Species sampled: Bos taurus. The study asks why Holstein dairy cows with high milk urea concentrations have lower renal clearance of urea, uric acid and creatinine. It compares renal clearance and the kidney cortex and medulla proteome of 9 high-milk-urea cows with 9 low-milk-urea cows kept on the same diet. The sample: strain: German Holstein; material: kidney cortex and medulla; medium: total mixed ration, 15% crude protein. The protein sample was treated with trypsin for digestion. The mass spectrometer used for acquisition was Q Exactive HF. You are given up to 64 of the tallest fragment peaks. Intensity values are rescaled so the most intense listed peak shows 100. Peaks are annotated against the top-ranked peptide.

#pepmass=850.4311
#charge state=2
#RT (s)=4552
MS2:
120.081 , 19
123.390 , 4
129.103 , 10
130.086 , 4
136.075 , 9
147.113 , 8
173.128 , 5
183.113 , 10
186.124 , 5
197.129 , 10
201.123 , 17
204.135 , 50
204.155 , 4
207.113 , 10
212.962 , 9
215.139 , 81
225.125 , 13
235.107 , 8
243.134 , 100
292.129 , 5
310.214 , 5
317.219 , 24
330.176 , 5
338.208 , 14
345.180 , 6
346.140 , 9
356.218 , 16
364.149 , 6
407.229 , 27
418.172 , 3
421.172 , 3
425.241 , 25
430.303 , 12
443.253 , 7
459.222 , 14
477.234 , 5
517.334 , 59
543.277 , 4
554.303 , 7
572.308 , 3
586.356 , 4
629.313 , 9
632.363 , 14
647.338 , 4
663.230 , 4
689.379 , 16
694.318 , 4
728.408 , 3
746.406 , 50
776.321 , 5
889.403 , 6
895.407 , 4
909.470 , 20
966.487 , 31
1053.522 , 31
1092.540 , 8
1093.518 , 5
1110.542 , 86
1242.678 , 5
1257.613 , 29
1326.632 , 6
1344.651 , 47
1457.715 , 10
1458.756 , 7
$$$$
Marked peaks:
| m/z | ion |
|---|---|
| 147.11 | y1 |
| 204.14 | y2 |
| 317.22 | y3 |
| 430.30 | y4 |
| 517.33 | y5 |
| 632.36 | y6 |
| 689.38 | y7 |
| 746.41 | y8 |
| 909.47 | y9 |
| 966.49 | y10 |
| 1053.52 | y11 |
| 1110.54 | y12 |
| 1257.61 | y13 |
| 629.31 | y13++ |
| 1344.65 | y14 |
| 243.13 | b2 |
| 356.22 | b3 |
| 443.25 | b4 |
| 647.34 | b6 |
| 129.10 | y1-H2O |
| 130.09 | y1-NH3 |
| 186.12 | y2-H2O |
| 1092.54 | y12-H2O |
| 1093.52 | y12-NH3 |
| 1326.63 | y14-H2O |
| 225.13 | b2-H2O |
| 338.21 | b3-H2O |
| 425.24 | b4-H2O |
| 572.31 | b5-H2O |
| 215.14 | a2 |
| 173.13 | internal IS-CO |
| 183.11 | internal IS-H2O |
| 201.12 | internal IS |
| 207.11 | internal SF-CO |
| 235.11 | internal SF |
| 292.13 | internal SFG |
| 120.08 | imm F |
| 136.08 | imm Y |
Best hit: EIISFGSGYGGN(deam)SLLGK - confident
Modified residues: deamidation on N12; Calculated monoisotopic mass: 1698.8465 Da; Explained intensity: 84%; Backbone bonds with an ion: 15 of 16; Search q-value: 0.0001; Measured neutral mass: 1698.848 Da; Order taken from the database: E1-I2